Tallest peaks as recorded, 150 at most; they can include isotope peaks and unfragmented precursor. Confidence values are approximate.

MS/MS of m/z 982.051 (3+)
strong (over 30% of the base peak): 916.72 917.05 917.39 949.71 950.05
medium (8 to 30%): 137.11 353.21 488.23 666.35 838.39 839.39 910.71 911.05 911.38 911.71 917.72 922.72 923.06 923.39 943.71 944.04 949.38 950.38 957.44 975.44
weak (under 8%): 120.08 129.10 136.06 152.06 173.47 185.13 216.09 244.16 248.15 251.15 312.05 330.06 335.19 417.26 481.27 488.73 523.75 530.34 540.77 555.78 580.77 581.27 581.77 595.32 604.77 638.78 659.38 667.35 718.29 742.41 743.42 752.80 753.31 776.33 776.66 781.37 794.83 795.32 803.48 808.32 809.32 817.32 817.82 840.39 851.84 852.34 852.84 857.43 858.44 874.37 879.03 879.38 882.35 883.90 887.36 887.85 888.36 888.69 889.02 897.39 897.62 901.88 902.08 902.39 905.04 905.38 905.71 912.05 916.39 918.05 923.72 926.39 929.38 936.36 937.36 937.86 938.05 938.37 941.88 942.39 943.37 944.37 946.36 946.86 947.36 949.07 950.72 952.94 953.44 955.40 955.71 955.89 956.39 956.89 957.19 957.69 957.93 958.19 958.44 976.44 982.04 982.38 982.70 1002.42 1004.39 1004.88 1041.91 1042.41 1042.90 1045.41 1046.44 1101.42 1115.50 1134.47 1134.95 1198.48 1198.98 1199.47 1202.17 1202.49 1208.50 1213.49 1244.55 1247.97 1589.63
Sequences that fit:
1. LHR[Label:13C(6)15N(4)]IET[Phospho]DEEES[Phospho]C[Carbamidomethyl]DNAHGDANQPAR[Label:13C(6)15N(4)], probability 99%
Mods: a heavy SILAC label on R3, phosphorylation on T6, phosphorylation on S11, carbamidomethylation on C12 and a heavy SILAC label on R24
Formula: C97[13C]12H172N30[15N]8O51P2S
Monoisotopic mass: 2943.1395 Da
Intensity explained: 34%
Order taken from the database: L1-H2, T6-E9, E10-S11, C12-D13, P22-A23
Peaks accounted for: y1 (185.13); b2 (251.15); y3 (353.21); b3 (417.26); y4 (481.27); y9++ (488.23); y9++ isotope (488.73); y10++ (523.75); b4 (530.34); y11++ (580.77); y11++ isotope (581.27); y11++ 2nd isotope (581.77); y5 (595.32); b5 (659.38); y6 (666.35); y6 isotope (667.35); y13++ (718.29); b6-H3PO4 (742.41); b6-H3PO4 isotope (743.42); y14-H3PO4++ (752.80); y14-H3PO4++ isotope (753.31); y7 (781.37); y15-H3PO4++ (817.32); y15-H3PO4++ isotope (817.82); y8 (838.39); y8 isotope (839.39); y8 2nd isotope (840.39); b7-H3PO4 (857.43); b7-H3PO4 isotope (858.44); b15-H3PO4++ (936.36); y17-H3PO4++ (946.36); y17-H3PO4++ isotope (946.86); y17-H3PO4++ 2nd isotope (947.36); prec-H3PO4+++ (949.38); prec-H3PO4+++ isotope (949.71); prec-H3PO4+++ 2nd isotope (950.05); prec-H3PO4+++ 3rd isotope (950.38); y9-H2O (957.44); y9 (975.44); y9 isotope (976.44); prec+++ (982.04); prec+++ isotope (982.38); prec+++ 2nd isotope (982.70); b9-H3PO4 (1115.50); b9 (1213.49); b10-H3PO4 (1244.55)

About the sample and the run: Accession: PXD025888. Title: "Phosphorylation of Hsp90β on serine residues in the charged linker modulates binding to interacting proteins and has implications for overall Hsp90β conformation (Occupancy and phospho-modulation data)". Organism(s): Homo sapiens. Analysis was carried out on Orbitrap Fusion.